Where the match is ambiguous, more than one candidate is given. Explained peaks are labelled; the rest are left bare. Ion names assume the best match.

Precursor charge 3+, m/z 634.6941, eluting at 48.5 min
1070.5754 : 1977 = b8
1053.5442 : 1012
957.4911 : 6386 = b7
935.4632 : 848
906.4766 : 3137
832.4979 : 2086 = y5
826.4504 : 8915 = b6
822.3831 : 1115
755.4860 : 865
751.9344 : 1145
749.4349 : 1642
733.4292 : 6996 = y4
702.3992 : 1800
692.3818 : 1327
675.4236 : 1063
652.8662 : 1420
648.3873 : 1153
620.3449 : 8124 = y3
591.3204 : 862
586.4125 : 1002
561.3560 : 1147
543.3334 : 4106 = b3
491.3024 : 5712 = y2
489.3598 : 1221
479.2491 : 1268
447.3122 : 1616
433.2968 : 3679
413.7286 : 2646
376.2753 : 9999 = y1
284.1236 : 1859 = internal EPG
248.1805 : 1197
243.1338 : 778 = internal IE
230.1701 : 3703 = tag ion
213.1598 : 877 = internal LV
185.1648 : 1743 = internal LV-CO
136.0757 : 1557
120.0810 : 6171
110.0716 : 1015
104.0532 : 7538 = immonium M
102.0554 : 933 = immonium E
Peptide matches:
1. [+229.1629]-AIEPGEMLVIEDK[+229.1629] - 99%
PTMs: a TMT 6/10/11-plex tag on the N-terminus and a TMT 6/10/11-plex tag on K13
Calculated mass: 1901.0585 Da
Error: +1.0 ppm
Protein: Amidophosphoribosyltransferase (purF, A0A6P1ZEC1)
Protein positions: 214-226
Species: Oceanidesulfovibrio marinus

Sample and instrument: Sampled organism(s): Oceanidesulfovibrio marinus. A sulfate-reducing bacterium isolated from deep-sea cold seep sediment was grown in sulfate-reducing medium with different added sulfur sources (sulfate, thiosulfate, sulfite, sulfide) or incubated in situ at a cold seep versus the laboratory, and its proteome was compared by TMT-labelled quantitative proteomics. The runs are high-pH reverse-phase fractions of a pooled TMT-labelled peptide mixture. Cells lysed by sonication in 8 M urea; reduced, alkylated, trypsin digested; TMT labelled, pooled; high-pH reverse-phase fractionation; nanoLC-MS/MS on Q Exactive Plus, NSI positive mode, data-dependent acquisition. Digestion: trypsin. MS2 spectra: HCD, acquired on Q Exactive Plus.